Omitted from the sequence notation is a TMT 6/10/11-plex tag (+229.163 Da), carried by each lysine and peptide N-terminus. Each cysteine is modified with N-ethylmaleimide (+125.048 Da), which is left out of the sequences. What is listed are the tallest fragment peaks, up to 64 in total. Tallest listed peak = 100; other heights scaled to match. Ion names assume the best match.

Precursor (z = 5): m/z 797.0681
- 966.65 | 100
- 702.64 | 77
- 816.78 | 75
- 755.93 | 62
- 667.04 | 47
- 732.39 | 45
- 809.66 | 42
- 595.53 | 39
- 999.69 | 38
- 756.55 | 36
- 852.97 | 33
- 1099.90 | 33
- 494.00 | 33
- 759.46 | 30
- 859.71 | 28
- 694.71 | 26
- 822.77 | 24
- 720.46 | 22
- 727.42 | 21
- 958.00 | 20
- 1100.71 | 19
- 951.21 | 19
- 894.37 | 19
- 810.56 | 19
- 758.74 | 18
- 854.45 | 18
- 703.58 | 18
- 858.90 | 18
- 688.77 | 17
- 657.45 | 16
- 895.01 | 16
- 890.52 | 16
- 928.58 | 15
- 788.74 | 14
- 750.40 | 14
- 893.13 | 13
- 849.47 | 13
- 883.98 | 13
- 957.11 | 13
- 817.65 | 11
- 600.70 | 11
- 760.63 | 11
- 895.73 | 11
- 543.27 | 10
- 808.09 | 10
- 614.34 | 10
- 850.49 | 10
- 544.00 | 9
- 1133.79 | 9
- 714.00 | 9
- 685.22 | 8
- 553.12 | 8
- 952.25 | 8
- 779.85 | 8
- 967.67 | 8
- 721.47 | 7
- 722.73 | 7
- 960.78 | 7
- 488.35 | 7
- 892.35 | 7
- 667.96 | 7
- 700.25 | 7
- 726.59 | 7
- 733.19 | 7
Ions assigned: 488.35 -> y4(2+) | 667.04 -> y6(2+) | 702.64 -> y7(2+) | 809.66 -> y9(2+) | 951.21 -> y12(2+) | 1099.90 -> y15(2+) | 852.97 -> y16(3+) | 966.65 -> y19(3+) | 999.69 -> y20(3+) | 720.46 -> b4 | 849.47 -> b5 | 494.00 -> b6(2+) | 543.27 -> b7(2+) | 657.45 -> b9(2+) | 714.00 -> b10(2+) | 732.39 -> b15(3+) | 755.93 -> b16(3+) | 721.47 -> b4 13C
Candidates, best first:
1. LTFEEHVNNIKPSIIAVTLACEELKK	99%
Modified residues: only the fixed ones; Formula: C170[13C]16H306N38[15N]4O50S; Intensity explained: 45%; Bond coverage: 14 of 25; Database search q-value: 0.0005

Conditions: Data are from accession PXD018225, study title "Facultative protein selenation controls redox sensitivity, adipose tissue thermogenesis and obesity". This sample is of Mus musculus origin. Proteins were cut into peptides with trypsin. Fragmentation: CID; instrument: LTQ Orbitrap Velos. Fragments were measured at unit resolution, so match them within 0.5 m/z.